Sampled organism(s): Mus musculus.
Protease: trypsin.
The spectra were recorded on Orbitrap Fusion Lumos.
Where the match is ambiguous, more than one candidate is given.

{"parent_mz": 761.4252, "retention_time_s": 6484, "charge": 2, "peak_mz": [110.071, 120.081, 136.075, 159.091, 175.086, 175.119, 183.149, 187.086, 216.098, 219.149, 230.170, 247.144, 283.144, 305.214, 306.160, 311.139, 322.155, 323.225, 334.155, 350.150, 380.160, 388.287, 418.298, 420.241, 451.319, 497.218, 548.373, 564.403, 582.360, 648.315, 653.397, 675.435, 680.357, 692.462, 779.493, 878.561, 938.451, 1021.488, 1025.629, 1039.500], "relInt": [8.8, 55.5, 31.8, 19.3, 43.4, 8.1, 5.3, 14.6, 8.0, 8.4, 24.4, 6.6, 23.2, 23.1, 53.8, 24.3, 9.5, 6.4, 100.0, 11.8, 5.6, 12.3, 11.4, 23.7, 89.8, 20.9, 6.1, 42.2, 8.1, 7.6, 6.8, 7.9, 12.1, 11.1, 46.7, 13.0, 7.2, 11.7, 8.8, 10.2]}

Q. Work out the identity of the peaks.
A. y1 451.319; y2 564.403; y3 692.462; y4 779.493; y5 878.561; y6 1025.629; b2 334.155; b3 497.218; y3-17 675.435; a2 306.160; internal SQ 216.098; internal FV-28 219.149; internal FV 247.144; internal YF-28 283.144; internal YF 311.139; internal WY-28 322.155; internal WY 350.150; immonium F 120.081; immonium Y 136.075; immonium W 159.091; intact tag 305.214

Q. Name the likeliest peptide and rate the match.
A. FWYFVSQLK(+304.21) (confidence 99%)

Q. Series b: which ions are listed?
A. b2 and b3.

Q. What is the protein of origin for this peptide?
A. Large ribosomal subunit protein eL20 (Rpl18a, P62717), residues 44 to 52.